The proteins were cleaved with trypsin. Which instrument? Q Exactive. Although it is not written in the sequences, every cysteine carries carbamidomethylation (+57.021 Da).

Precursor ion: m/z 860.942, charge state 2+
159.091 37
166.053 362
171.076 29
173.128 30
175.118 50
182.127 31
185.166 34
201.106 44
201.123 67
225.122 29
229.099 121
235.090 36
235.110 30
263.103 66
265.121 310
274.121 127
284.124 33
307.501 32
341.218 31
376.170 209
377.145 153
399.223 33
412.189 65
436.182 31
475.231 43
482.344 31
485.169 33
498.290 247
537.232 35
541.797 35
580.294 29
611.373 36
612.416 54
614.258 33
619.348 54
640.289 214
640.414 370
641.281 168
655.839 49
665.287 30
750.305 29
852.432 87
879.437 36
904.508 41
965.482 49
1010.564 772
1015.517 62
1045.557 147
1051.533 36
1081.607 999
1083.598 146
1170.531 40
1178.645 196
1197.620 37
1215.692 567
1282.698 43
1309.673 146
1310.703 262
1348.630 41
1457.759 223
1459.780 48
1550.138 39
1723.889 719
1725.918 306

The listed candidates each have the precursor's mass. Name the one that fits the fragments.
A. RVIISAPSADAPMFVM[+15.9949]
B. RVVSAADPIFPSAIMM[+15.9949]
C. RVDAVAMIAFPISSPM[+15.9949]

Answer A: RVIISAPSADAPMFVM[+15.9949]. Matched b and y ions stand at 10 for A, 2 for B and 2 for C.

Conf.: near certain
Fragment assignments: y1 166.053; y2 265.121; y3 412.189; y5 640.289; b4 482.344; b6 640.414; b10 1010.564; b11 1081.607; b12 1178.645; b13 1309.673; y2-CH4SO 201.123; a6 612.416; p-NH3^2 852.432; int(PM-CO) 201.106; int(PM) 229.099; int(DAP) 284.124; int(PMF) 376.170